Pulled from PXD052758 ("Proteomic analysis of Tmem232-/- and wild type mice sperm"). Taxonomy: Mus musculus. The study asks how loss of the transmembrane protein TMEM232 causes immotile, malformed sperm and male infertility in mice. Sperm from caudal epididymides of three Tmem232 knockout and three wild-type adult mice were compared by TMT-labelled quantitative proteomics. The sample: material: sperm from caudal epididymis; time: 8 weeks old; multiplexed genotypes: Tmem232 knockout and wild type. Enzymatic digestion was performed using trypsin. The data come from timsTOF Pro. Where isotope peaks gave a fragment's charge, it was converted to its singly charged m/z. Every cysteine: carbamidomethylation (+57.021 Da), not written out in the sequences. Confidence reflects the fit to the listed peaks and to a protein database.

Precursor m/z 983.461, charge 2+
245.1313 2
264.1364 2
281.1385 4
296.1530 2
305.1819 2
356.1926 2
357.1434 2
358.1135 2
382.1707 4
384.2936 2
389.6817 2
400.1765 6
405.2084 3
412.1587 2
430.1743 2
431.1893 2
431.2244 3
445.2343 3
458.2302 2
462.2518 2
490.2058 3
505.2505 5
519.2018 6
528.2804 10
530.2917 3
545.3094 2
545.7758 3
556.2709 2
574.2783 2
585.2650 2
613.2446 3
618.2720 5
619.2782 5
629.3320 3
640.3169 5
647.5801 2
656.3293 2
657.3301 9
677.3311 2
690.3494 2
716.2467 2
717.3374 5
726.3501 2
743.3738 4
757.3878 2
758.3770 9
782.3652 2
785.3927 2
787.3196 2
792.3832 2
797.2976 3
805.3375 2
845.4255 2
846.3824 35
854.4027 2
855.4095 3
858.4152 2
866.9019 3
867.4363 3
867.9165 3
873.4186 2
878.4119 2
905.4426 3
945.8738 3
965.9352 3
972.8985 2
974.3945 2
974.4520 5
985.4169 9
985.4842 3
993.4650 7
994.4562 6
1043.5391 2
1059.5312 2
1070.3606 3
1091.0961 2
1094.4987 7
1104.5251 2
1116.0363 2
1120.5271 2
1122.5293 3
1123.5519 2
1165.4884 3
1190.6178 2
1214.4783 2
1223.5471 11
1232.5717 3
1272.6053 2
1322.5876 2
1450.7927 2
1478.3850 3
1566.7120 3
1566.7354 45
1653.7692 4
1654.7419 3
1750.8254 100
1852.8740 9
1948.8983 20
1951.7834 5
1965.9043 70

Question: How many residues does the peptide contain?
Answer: The peptide has 18 residues.

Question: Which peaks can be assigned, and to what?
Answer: 305.1819: y3; 382.1707: b4-H2O; 400.1765: b4; 528.2804: int PSPFV; 613.2446: int PEDAEA; 726.3501: b7-NH3; 743.3738: b7; 846.3824: y8; 854.4027: b8-H2O; 866.9019: y16-H2O++; 974.4520: p-H2O++; 993.4650: y9; 1094.4987: y10; 1120.5271: b10; 1223.5471: y11; 1566.7354: y14; 1653.7692: y15; 1750.8254: y16; 1965.9043: p

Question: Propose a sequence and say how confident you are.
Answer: NTPSPFVETFPEDAEASK
Conf.: 99%

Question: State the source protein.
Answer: Glutamate--cysteine ligase catalytic subunit (Gclc, P97494), residues 212 to 229.